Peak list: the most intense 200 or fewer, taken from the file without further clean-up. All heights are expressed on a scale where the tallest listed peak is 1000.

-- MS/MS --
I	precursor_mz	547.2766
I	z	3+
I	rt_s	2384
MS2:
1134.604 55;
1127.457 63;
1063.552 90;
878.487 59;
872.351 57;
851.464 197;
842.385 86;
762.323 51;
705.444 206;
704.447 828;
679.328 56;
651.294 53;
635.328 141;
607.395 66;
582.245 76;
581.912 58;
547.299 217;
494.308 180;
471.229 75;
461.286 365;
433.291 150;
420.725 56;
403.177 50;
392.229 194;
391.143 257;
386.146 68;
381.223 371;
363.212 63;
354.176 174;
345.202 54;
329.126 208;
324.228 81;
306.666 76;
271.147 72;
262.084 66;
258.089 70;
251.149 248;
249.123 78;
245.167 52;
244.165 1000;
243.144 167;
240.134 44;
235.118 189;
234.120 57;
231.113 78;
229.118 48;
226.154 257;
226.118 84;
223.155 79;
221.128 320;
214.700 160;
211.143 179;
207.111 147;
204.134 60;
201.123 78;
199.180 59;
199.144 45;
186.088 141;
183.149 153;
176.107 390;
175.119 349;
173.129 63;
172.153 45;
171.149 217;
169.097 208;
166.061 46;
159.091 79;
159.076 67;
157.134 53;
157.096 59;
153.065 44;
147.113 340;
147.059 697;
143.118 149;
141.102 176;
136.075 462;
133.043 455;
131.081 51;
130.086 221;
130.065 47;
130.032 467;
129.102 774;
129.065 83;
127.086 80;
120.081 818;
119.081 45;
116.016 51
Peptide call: FTC(cam)PAGQC(pam)PIIHPK (0.90)
Mods: carbamidomethylation on C3 and propionamide on C8
Theoretical neutral mass: 1638.8011 Da
Intensity explained: 49%
Backbone bonds with an ion: 9 of 13
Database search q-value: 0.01
Source protein: phosphoenolpyruvate carboxykinase (GTP) (DPMN_174514, A0A9D4E6I1)
Precursor neutral mass: 1638.808 Da
Residues whose order the peaks leave open: F1-T2, C3-P4, A5-Q7
Explained peaks:
120.081: Imm-F
129.102: y_1-H2O
130.086: y_1-NH3
133.043: Imm-C(cam)
147.113: y_1
221.128: a_2
226.118: internal PAG
226.154: y_2-H2O
231.113: b_2-H2O
244.165: y_2
245.167: y_2 isotope
249.123: b_2
324.228: internal PII
329.126: internal C(cam)PA
354.176: internal PAGQ
363.212: y_3-H2O
381.223: y_3
386.146: internal C(cam)PAG
391.143: b_3-H2O
461.286: internal PIIH
494.308: y_4
607.395: y_5
704.447: y_6
705.444: y_6 isotope
762.323: b_7
878.487: y_7
1134.604: y_10

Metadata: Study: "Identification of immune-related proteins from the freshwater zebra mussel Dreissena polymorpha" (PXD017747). The material is from Dreissena polymorpha. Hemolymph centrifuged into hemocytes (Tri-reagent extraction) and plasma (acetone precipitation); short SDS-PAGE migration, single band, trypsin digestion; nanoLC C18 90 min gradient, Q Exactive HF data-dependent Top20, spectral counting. Protein cleavage by trypsin. The experiment used Q Exactive HF as its mass spectrometer.